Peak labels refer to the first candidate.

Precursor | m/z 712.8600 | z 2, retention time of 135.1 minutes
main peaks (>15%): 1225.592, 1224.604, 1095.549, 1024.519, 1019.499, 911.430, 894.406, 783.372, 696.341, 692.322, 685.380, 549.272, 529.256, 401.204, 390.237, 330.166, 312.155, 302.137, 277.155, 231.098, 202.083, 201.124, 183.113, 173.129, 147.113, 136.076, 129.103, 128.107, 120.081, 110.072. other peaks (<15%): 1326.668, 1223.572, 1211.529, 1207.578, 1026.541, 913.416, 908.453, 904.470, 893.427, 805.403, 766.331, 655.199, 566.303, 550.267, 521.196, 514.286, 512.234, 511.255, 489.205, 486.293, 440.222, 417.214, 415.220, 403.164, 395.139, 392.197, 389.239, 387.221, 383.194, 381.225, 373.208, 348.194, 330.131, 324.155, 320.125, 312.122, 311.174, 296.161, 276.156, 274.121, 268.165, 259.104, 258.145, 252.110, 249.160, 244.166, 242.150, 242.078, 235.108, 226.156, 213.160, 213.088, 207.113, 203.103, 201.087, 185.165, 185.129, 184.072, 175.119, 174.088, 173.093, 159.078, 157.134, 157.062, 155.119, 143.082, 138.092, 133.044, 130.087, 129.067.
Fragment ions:
y1+ 147.113
y2+ 276.156
y3+ 389.239
y4+ 549.272
y5+ 696.341
y6+ 783.372
y7+ 911.430
y8+ 1024.519
y9+ 1095.549
y10+ 1224.604
b2+ 201.124
b3+ 330.166
b4+ 401.204
b5+ 514.286
y1-H2O+ 129.103
y1-NH3+ 130.087
y2-H2O+ 258.145
y7-H2O+ 893.427
y7-NH3+ 894.406
y10-NH3+ 1207.578
b2-H2O+ 183.113
b3-H2O+ 312.155
b4-H2O+ 383.194
a2+ 173.129
a4+ 373.208
a5+ 486.293
internal AI-CO 157.134
internal Q(deam)A-CO 173.093
internal AI 185.129
internal Q(deam)A 201.087
internal TQ(deam)-CO 203.103
internal SF-CO 207.113
internal TQ(deam)-H2O 213.088
internal TQ(deam) 231.098
internal SF 235.108
internal IQ 242.150
internal C(cam)L 274.121
internal TQ(deam)A 302.137
internal SFC(cam) 395.139
internal C(cam)LE 403.164
internal TQ(deam)AI 415.220
immonium F 120.081
immonium C(cam) 133.044
Sequence: VTQ(deam)AIQSFC(cam)LEK
Conf.: confident
Could also be: none close
Modifications: deamidation on Q3 and carbamidomethylation on C9
Molecular formula: C62H101N15O21S
Precursor error: +2.6 ppm
Matched intensity: 63%
Backbone bonds with an ion: 10 of 11
Order taken from the database: V1-T2
Likely co-fragmented peptide: NSGFDVLYHNMK, charge 2, m/z 712.84; its peaks: b2+ 202.083, b3+ 259.104, y3+ 392.197, b5+ 521.196, y4+ 529.256, y5+ 692.322, y6+ 805.403, y7+ 904.470, y8+ 1019.499

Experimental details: Material from Homo sapiens was analysed. Sample conditions: strain: HEK293T; material: cells; method: Q Exactive, data-dependent MS/MS. Proteins were digested with trypsin. The technique used to fragment the peptides was HCD.